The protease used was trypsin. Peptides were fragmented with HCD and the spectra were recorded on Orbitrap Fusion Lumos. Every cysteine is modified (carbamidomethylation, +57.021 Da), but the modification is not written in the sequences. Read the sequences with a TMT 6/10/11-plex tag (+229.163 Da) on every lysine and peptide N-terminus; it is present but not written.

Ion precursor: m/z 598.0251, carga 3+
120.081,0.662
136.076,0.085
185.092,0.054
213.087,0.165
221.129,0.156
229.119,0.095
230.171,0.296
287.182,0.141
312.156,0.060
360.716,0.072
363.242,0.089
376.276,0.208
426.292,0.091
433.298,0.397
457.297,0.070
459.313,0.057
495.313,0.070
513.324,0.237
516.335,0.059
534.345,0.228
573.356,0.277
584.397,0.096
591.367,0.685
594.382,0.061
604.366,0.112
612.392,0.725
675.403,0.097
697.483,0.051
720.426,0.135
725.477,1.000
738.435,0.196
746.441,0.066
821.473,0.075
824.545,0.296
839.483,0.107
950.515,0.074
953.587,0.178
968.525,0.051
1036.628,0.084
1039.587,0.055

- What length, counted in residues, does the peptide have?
  13 amino acid residues.

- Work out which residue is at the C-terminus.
  Lysine (K).

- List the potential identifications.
  PVSVLVETFGTGK
Conf.: firm, 99%

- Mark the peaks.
  376.276 y1+, 433.298 y2+, 534.345 y3+, 591.367 y4+, 738.435 y5+, 839.483 y6+, 968.525 y7+, 426.292 b2+, 513.324 b3+, 612.392 b4+, 725.477 b5+, 824.545 b6+, 953.587 b7+, 516.335 y3-H2O+, 573.356 y4-H2O+, 287.182 y4-H2O++, 720.426 y5-H2O+, 360.716 y5-H2O++, 821.473 y6-H2O+, 950.515 y7-H2O+, 495.313 b3-H2O+, 594.382 b4-H2O+, 1036.628 b8-H2O+, 584.397 a4+, 697.483 a5+, 229.119 int(VE), 120.081 Imm-F, 230.171 intact tag

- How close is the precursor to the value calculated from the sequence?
  The theoretical value, m/z 598.0255, yields a relative error of -0.7 ppm.